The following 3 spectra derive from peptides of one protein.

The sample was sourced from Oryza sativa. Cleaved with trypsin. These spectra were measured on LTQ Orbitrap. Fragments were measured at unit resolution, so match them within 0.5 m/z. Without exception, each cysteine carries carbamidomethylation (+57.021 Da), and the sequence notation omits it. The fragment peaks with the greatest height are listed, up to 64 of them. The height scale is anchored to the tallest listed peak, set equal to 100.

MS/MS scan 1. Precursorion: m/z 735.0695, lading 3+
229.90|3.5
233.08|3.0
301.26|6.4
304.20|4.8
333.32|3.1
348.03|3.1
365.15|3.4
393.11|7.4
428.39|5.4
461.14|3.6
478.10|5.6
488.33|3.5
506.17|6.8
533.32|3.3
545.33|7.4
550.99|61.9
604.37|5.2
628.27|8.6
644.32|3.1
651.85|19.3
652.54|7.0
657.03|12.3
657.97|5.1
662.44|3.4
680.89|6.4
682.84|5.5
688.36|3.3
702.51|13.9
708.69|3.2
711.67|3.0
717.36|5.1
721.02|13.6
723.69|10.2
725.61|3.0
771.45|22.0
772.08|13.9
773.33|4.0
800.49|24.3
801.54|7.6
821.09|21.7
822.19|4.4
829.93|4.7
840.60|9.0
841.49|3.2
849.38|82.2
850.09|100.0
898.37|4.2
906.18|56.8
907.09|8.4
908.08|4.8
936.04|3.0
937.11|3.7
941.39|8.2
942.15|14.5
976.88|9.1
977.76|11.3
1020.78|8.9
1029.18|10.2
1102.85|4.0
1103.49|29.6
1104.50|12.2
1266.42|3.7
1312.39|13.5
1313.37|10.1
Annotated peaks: 233.08 -> b2-H2O | 393.11 -> b4 | 506.17 -> b5 | 550.99 -> y10^2+ | 628.27 -> y18^3+ | 644.32 -> b7-H2O | 651.85 -> y19^3+ | 657.03 -> y12^2+ | 662.44 -> b7 | 702.51 -> b13^2+ | 721.02 -> y13^2+ | 771.45 -> y14^2+ | 800.49 -> y8 | 801.54 -> y8 iso1 | 821.09 -> y15^2+ or b16-H2O^2+ | 829.93 -> b16^2+ | 840.60 -> y16-H2O^2+ | 849.38 -> y16^2+ | 906.18 -> y17^2+ | 936.04 -> b18^2+ | 941.39 -> y18^2+ | 976.88 -> y19^2+ | 1020.78 -> y20^2+ | 1029.18 -> b20^2+ | 1103.49 -> b11 | 1104.50 -> b11 iso1 | 1266.42 -> b12 | 1312.39 -> y12 | 1313.37 -> y12 iso1
Match: YSAAIGVTKPDYHAAIVLADK
Reliability: 0.99
Alternatives: none

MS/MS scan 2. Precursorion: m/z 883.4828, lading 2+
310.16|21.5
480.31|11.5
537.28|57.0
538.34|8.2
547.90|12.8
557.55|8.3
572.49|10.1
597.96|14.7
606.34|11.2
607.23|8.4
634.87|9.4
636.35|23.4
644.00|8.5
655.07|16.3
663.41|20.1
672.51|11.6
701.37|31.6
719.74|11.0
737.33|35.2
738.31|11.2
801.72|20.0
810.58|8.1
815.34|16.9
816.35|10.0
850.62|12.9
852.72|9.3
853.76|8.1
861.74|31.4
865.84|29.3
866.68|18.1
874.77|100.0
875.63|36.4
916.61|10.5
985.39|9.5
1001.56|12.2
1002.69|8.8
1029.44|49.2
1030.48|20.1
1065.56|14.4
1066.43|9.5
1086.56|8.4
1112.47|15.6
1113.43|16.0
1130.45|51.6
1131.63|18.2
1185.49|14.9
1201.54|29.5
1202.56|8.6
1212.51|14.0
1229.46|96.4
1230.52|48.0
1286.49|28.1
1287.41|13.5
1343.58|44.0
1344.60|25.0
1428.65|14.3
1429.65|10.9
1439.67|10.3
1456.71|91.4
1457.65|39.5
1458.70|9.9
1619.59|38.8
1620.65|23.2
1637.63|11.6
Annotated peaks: 310.16 -> y2 | 480.31 -> y4 | 537.28 -> y5 | 538.34 -> y5 iso1 | 597.96 -> y11^2+ | 636.35 -> y6 | 644.00 -> b12^2+ | 655.07 -> y12^2+ | 672.51 -> b13^2+ | 701.37 -> b6 | 737.33 -> y7 | 738.31 -> y7 iso1 | 810.58 -> b15^2+ | 815.34 -> b7 | 816.35 -> b7 iso1 | 850.62 -> y8 | 874.77 -> precursor-H2O^2+ | 1029.44 -> b9 | 1030.48 -> b9 iso1 | 1065.56 -> y10 | 1066.43 -> y10 iso1 | 1112.47 -> b10-H2O | 1113.43 -> b10-NH3 | 1130.45 -> b10 | 1131.63 -> b10 iso1 | 1212.51 -> b11-NH3 | 1229.46 -> b11 | 1230.52 -> b11 iso1 | 1286.49 -> b12 | 1287.41 -> b12 iso1 | 1343.58 -> b13 | 1344.60 -> b13 iso1 | 1439.67 -> b14-NH3 | 1456.71 -> b14 | 1457.65 -> b14 iso1 | 1619.59 -> b15 | 1620.65 -> b15 iso1
Match: RLSTNENTLTVGGLYK
Reliability: 0.99
Alternatives: none

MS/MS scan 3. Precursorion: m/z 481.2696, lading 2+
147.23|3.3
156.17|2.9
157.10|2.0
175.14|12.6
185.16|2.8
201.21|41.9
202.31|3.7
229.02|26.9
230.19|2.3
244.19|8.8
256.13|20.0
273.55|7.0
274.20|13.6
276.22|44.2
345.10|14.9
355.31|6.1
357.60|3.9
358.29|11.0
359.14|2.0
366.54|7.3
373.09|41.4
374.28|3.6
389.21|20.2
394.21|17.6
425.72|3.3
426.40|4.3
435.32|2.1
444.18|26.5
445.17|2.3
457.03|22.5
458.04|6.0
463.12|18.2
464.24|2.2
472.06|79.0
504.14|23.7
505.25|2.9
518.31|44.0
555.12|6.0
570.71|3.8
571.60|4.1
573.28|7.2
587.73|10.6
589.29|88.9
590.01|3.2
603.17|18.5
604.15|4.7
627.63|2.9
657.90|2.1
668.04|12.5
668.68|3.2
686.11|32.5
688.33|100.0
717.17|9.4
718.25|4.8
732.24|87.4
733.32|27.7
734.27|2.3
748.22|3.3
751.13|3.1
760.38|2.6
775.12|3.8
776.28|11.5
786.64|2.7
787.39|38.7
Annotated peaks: 175.14 -> y1 or b2 | 256.13 -> b3-H2O | 274.20 -> b3 | 276.22 -> y2 | 345.10 -> y6^2+ or a4 | 373.09 -> b4 | 374.28 -> b4 iso1 | 389.21 -> y3 | 394.21 -> y7^2+ | 444.18 -> b5 | 445.17 -> b5 iso1 | 472.06 -> precursor-H2O^2+ | 518.31 -> y4 | 573.28 -> b6 | 589.29 -> y5 | 686.11 -> b7 | 688.33 -> y6 | 787.39 -> y7
Match: SSVVAELTR
Reliability: 0.99
Alternatives: none

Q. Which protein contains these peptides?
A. Mitochondrial outer membrane protein porin 5 (VDAC5, Q84P97).

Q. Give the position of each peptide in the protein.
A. YSAAIGVTKPDYHAAIVLADK (159-179), SSVVAELTR (197-205), RLSTNENTLTVGGLYK (206-221).

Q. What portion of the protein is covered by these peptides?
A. 46/277 residues (17%).